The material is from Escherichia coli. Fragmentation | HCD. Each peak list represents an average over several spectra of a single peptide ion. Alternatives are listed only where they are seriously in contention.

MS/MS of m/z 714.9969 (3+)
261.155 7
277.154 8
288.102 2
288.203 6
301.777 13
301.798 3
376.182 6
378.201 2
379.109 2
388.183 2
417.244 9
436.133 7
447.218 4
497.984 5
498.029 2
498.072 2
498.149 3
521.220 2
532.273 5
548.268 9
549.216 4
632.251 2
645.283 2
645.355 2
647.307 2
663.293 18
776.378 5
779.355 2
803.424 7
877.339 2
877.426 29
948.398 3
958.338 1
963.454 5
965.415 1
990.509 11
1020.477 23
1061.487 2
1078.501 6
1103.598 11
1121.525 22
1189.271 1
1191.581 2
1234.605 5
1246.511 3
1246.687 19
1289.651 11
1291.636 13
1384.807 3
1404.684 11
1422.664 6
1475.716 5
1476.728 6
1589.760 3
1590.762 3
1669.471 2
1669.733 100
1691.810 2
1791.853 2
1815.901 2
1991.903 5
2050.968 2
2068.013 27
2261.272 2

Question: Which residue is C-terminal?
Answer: The residue is arginine (R).

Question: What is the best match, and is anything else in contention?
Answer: M(+15.99)GGLRSCMGLTGC(+57.02)GTIDELR
Confidence in the match: good
Other candidates: MGGLRSCM(+15.99)GLTGC(+57.02)GTIDELR [speculative]
Same sequence; the site is what is uncertain.

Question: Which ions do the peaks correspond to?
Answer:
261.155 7 none
277.154 8 none
288.102 2 none
288.203 6 y(2)
301.777 13 none
301.798 3 none
376.182 6 none
378.201 2 none
379.109 2 internal-SCMG
388.183 2 none
417.244 9 y(3)
436.133 7 none
447.218 4 none
497.984 5 none
498.029 2 none
498.072 2 none
498.149 3 none
521.220 2 none
532.273 5 y(4)
548.268 9 none
549.216 4 none
632.251 2 none
645.283 2 none
645.355 2 y(5)
647.307 2 none
663.293 18 none
776.378 5 none
779.355 2 none
803.424 7 y(7)
877.339 2 none
877.426 29 none
948.398 3 none
958.338 1 none
963.454 5 y(8)
965.415 1 none
990.509 11 none
1020.477 23 y(9)
1061.487 2 none
1078.501 6 none
1103.598 11 none
1121.525 22 y(10)
1189.271 1 none
1191.581 2 none
1234.605 5 y(11)
1246.511 3 none
1246.687 19 none
1289.651 11 none
1291.636 13 y(12)
1384.807 3 none
1404.684 11 none
1422.664 6 y(13)
1475.716 5 none
1476.728 6 none
1589.760 3 none
1590.762 3 none
1669.471 2 none
1669.733 100 none
1691.810 2 none
1791.853 2 none
1815.901 2 none
1991.903 5 none
2050.968 2 none
2068.013 27 none
2261.272 2 none

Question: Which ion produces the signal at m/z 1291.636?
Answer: Peak at m/z 1291.636, assigned y(12): the last 12 residues (GLTGCGTIDELR), charge 1+.

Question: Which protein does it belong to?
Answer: Inosine-5'-monophosphate dehydrogenase (guaB, P0ADG7), residues 435 to 454.

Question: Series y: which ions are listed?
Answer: y2, y3, y4, y5, y7, y8, y9, y10, y11, y12 and y13.